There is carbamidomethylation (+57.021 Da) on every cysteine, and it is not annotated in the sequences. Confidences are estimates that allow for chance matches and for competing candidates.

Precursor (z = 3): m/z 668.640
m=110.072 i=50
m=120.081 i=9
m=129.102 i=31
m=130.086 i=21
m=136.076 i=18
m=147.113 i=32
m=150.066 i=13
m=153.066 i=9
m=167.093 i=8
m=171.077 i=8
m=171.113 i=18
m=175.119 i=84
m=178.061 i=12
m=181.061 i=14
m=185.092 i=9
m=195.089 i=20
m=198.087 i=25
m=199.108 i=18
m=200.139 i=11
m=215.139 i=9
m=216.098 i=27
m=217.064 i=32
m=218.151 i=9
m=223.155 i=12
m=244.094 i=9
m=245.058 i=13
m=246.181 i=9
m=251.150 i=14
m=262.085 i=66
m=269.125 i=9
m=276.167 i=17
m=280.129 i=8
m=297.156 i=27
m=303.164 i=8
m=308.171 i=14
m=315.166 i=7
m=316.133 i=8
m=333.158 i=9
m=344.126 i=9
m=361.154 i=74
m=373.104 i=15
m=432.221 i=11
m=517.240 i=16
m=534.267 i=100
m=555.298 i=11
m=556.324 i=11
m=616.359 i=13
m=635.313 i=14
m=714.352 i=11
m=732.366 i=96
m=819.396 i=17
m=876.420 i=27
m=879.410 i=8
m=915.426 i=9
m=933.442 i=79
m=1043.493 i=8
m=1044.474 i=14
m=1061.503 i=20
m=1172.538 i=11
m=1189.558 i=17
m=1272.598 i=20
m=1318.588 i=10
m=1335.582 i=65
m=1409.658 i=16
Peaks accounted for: 175.12 (y1 +R), 534.27 (y4 +PFD), 635.31 (y5 +T), 732.37 (y6 +P), 819.40 (y7 +S), 876.42 (y8 +G), 933.44 (y9 +G), 1061.50 (y10 +Q), 1189.56 (y11 +Q), 262.09 (b2 +M(ox)N), 361.15 (b3 +V), 517.24 (y4-NH3), 714.35 (y6-H2O), 915.43 (y9-H2O), 1043.49 (y10-H2O), 1044.47 (y10-NH3), 1172.54 (y11-NH3), 1272.60 (y12-CH4SO), 1318.59 (y12-H2O), 1409.66 (y13-CH4SO), 198.09 (b2-CH4SO), 245.06 (b2-NH3), 297.16 (b3-CH4SO), 344.13 (b3-NH3), 879.41 (b8-CH4SO), 333.16 (a3), 167.09 (internal GH-CO), 171.11 (internal LG), 185.09 (internal SP), 195.09 (internal GH), 199.11 (internal PT), 308.17 (internal LGH), 110.07 (imm. H), 120.08 (imm. F)
Possible sequences:
#1 M(ox)NVLGHM(ox)QQGGSPTPFDR (prob. 99%)
Chemical formula: C83H130N26O28S2
Theoretical neutral mass: 2002.8989 Da
Share of listed intensity explained: 67%
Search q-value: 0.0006
Observed mass: 2002.898 Da
Residues the ladder does not order: M1-N2, L4-M7, P15-D17

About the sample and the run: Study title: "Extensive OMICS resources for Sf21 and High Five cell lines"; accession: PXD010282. Species listed for the study: Spodoptera frugiperda and Trichoplusia ni. The proteins underwent trypsin digestion. Note that fragments of known charge are reported as if singly charged.